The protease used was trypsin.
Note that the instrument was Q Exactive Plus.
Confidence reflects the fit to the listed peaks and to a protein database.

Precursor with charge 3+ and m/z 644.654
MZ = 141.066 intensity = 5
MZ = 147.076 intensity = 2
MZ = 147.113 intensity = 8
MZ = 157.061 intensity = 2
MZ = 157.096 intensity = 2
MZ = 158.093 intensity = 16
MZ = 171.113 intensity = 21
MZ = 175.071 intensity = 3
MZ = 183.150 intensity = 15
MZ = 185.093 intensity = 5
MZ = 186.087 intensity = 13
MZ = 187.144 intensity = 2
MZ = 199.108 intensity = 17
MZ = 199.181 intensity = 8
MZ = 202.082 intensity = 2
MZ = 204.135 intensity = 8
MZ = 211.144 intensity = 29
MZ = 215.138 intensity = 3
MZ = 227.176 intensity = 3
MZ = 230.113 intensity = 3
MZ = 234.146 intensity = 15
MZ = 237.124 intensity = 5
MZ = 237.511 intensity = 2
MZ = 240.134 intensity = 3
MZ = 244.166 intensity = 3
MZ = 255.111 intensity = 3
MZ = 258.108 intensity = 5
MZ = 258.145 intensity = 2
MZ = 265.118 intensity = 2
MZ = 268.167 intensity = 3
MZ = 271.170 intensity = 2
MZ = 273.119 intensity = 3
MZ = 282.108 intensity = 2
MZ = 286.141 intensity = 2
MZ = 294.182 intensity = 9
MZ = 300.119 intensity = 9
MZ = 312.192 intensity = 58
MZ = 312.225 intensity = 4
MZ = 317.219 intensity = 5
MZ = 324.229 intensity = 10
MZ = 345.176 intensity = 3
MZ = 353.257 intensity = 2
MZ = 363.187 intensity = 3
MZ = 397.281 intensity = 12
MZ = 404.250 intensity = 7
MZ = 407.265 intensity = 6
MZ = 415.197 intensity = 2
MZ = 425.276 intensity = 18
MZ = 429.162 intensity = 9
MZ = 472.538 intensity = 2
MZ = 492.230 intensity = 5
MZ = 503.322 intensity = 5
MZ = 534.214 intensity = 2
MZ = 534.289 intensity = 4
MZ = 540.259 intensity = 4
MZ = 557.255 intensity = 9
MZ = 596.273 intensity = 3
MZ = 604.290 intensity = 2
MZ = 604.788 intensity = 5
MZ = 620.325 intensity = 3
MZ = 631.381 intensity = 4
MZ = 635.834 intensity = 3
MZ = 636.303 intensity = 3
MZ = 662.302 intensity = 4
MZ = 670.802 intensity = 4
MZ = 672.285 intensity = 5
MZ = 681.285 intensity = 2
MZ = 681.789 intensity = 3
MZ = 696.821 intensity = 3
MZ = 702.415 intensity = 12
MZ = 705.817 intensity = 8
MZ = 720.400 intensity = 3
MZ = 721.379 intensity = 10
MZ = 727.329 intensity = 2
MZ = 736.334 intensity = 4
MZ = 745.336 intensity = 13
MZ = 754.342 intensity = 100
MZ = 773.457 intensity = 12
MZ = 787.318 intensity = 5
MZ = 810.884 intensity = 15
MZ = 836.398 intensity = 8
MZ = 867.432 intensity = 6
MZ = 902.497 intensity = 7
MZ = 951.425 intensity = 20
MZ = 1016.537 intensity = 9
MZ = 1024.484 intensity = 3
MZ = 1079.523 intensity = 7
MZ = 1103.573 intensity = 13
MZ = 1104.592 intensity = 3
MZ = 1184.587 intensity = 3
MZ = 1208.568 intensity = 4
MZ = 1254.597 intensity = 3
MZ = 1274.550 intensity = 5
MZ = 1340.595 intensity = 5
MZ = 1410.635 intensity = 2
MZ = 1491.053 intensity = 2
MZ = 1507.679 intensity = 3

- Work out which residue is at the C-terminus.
  That is lysine (K).

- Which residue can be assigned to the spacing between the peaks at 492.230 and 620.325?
  The gap amounts to 128.095; the matching residue is lysine (K) at residue mass 128.095.

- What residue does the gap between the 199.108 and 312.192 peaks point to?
  The gap amounts to 113.084; the matching residue is leucine or isoleucine (L/I) at residue mass 113.084.

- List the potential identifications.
  TPLIPSDEKN[Deamidated]DTKEESK (99%)

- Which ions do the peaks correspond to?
  754.342 [y13^2] | 312.192 [b3] | 211.144 [int(PL)] | 171.113 [a2] | 951.425 [y8] | 425.276 [b4] | 199.108 [b2] | 810.884 [y14^2] | 234.146 [y2] | 183.150 [int(PL-28)] | 745.336 [y13-18^2] | 397.281 [a4] | 721.379 [y6] | 324.229 [int(PLI)] | 557.255 [int(PSDEK)] | 429.162 [int(PSDE)] | 300.119 [int(PSD)] | 294.182 [b3-18] | 705.817 [y12^2] | 836.398 [y7] | 199.181 [int(LI-28)] | 147.113 [y1] | 1079.523 [y9] | 867.432 [y15^2] | 407.265 [b4-18] | 492.230 [y4] | 604.788 [y10^2] | 672.285 [int(PSDEKN[Deamidated])] | 185.093 [int(PS)] | 1208.568 [y10] | 540.259 [y9^2] | 662.302 [y11^2] | 345.176 [y3-18] | 363.187 [y3] | 1507.679 [y13] | 240.134 [int(EK-18)] | 620.325 [y5] | 227.176 [int(LI)] | 596.273 [y10-17^2] | 282.108 [int(PSD-18)] | 1410.635 [y12] | 157.096 [int(PS-28)] | 258.145 [int(EK)]

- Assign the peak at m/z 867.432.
  m/z 867.432, ion y15^2, the last 15 residues (LIPSDEKNDTKEESK), charge 2+.

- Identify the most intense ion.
  The ion y13^2 gives the peak at m/z 754.342; it corresponds to the last 13 residues (PSDEKNDTKEESK), charge 2+.